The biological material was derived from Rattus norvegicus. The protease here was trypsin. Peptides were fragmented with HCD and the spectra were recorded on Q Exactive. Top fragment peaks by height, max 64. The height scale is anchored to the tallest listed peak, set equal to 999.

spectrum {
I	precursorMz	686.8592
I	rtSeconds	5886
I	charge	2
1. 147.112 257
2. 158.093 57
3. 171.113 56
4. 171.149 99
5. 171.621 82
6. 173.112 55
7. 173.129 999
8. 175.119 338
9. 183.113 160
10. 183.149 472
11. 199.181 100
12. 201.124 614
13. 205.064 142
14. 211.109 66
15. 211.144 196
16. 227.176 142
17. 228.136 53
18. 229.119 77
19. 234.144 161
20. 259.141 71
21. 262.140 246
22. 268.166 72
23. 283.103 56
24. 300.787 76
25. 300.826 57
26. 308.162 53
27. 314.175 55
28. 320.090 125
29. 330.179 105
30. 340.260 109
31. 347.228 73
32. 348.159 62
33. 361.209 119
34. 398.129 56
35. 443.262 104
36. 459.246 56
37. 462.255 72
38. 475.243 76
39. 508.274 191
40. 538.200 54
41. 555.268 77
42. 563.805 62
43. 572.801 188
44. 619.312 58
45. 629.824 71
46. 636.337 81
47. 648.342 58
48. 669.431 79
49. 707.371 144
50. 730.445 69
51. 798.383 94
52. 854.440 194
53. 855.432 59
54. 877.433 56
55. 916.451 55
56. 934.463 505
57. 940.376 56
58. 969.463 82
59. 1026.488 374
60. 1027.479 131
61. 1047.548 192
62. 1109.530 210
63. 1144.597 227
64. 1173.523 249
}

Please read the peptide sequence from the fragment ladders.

The precursor, m/z 686.8592 with charge state 2+, has neutral mass 1371.704 Da.

y ions: C-terminus first, starting mass water plus a proton (19.018):
y1 147.112: +128.094 = K
y2 234.144: +87.032 = S
y3 347.228: +113.084 = L/I
y4 462.255: +115.027 = D
y5 648.342: +186.087 = W
y7 877.433: +229.091 = a gap that could be Q + T
y8 934.463: +57.030 = G
y9 1047.548: +113.085 = L/I
y10 1144.597: +97.049 = P
From: last y ion; to: whole peptide (MH+); difference: 228.11 = a gap that could be D + L/I, or E + V

b ladder, read from the N-terminal end, beginning with a proton (1.007):
b2 229.119: +228.112 = a gap that could be D + L/I, or E + V, or M + P
b(n) 1026.488: +797.369 = an unread stretch
What remains between the final b ion and the whole peptide (MH+, less water)? 328.21 = an unread stretch

Sequence with mass gaps: <gap 228.112>PLG<gap 229.091>WDLSK. Each L may be isoleucine.

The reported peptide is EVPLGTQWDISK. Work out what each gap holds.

- EV: calculated 228.111, observed 228.112
- TQ: calculated 229.106, observed 229.091
The peptide's calculated mass is 1371.703 Da.

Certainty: 0.99
Ions assigned: a2 (201.124) | y8 (934.463) | b9 (1026.488) | y1 (147.112) | y10 (1144.597) | y9 (1047.548) | y10++ (572.801) | y2 (234.144) | b7-H2O (707.371) | b2 (229.119) | y3 (347.228) | internal-PLG (268.166) | y4 (462.255) | b2-H2O (211.109) | y10-H2O++ (563.805) | y5 (648.342) | y7 (877.433) | y8-H2O (916.451) | b3-H2O (308.162)
Looks chimeric with: TVM[Oxidation]GDFAQFVDK (2+, m/z 687.32): y2 (262.140) | b3 (348.159) | y3 (361.209) | y4 (508.274) | y5 (636.337) | y7 (854.440) | y8 (969.463) | y10 (1173.523)